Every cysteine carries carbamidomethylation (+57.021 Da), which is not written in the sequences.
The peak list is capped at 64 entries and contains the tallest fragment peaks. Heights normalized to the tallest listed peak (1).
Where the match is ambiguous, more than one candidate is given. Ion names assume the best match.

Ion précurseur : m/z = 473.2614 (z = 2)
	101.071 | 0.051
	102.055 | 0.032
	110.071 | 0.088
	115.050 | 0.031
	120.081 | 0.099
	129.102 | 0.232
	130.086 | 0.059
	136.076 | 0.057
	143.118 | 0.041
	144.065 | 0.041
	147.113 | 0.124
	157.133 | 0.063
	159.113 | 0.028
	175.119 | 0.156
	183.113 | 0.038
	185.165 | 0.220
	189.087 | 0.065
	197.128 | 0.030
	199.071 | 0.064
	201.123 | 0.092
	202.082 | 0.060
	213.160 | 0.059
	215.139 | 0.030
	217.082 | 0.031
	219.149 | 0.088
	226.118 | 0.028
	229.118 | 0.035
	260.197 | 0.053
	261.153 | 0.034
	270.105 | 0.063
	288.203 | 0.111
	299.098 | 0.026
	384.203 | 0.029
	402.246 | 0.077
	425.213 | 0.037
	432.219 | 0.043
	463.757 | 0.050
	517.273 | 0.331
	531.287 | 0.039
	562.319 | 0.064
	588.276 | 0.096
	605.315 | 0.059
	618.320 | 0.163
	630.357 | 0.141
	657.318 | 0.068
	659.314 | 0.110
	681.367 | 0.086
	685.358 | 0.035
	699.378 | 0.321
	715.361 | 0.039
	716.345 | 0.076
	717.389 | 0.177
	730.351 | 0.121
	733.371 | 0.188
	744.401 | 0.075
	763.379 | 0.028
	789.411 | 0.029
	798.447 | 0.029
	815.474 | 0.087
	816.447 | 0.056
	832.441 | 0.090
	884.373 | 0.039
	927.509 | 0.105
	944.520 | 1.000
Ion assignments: 110.07 [imm(H)]; 120.08 [imm(F)]; 129.10 [y1-H2O+]; 130.09 [y1-NH3+]; 147.11 [y1+]; 219.15 [a2+]; 261.15 [y2+]; 384.20 [b3+]; 562.32 [y5+]; 681.37 [y6-H2O+]; 699.38 [y6+]; 798.45 [y7+]
Rank 1: FVHTSLNK
ID confidence: confident
Molecular formula: C43H68N12O12
Calculated mass: 944.5080 Da
Mass error: +0.3 ppm
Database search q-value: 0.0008
Observed mass: 944.508 Da
Stretches of unproven order: T4-L6

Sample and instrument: The specimen is from Nicotiana benthamiana. Experimental condition: material: leaf nuclear fractions and isolated Cajal bodies; extract: fluorescence-activated sorted nuclei and particles, crosslink reversed; method: label-free, Orbitrap Exploris 480, top20 HCD; pooled peak list. The protein sample was treated with trypsin for digestion. Peaks come from MaxQuant's processed lists, in which most multiply charged fragments are given as 1+.